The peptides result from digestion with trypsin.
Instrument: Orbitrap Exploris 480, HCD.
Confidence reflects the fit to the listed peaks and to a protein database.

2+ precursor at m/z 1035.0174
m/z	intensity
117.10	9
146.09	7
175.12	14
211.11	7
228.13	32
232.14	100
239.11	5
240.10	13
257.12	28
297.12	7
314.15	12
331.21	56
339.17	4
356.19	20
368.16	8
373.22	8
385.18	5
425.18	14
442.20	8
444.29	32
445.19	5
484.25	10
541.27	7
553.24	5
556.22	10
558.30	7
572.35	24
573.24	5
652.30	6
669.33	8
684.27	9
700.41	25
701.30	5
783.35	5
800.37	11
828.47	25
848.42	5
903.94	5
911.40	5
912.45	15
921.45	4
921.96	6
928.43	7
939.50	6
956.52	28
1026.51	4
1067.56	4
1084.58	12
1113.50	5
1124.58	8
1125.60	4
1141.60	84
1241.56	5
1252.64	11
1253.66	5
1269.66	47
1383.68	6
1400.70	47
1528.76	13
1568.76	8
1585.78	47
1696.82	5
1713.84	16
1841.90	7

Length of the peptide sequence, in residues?
18 residues.

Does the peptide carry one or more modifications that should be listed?
No.

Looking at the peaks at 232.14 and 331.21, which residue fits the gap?
Between the peaks lies a gap of 99.07, matching valine (V), for which the residue mass is 99.07.

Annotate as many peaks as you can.
175.12  y1 +R
232.14  y2 +G
331.21  y3 +V
444.29  y4 +I
572.35  y5 +Q
700.41  y6 +Q
828.47  y7 +Q
956.52  y8 +Q
1084.58  y9 +Q
1141.60  y10 +G
1269.66  y11 +Q
1400.70  y12 +M
1528.76  y13 +Q
1585.78  y14 +G
1713.84  y15 +Q
1841.90  y16 +Q
921.45  y16 2+
228.13  b2 +VQ
356.19  b3 +Q
484.25  b4 +Q
541.27  b5 +G
669.33  b6 +Q
800.37  b7 +M
928.43  b8 +Q
1113.50  b10 +GQ
1241.56  b11 +Q
939.50  y8-NH3
1067.56  y9-NH3
1124.58  y10-NH3
1252.64  y11-NH3
1383.68  y12-NH3
1568.76  y14-NH3
1696.82  y15-NH3
211.11  b2-NH3
339.17  b3-NH3
652.30  b6-NH3
783.35  b7-NH3
911.40  b8-NH3
1026.51  precursor-NH3 2+
257.12  internal-QQ
314.15  internal-QQG
385.18  internal-QQQ
442.20  internal-QQQG
445.19  internal-QGQM
921.96  y16 2+ isotope

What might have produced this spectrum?
VQQQGQMQGQQQQQIVGR
Estimated confidence: firm
Alternative assignments: -

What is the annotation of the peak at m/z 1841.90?
It is y16 at m/z 1841.90: the last 16 residues (QQGQMQGQQQQQIVGR), charge 1+.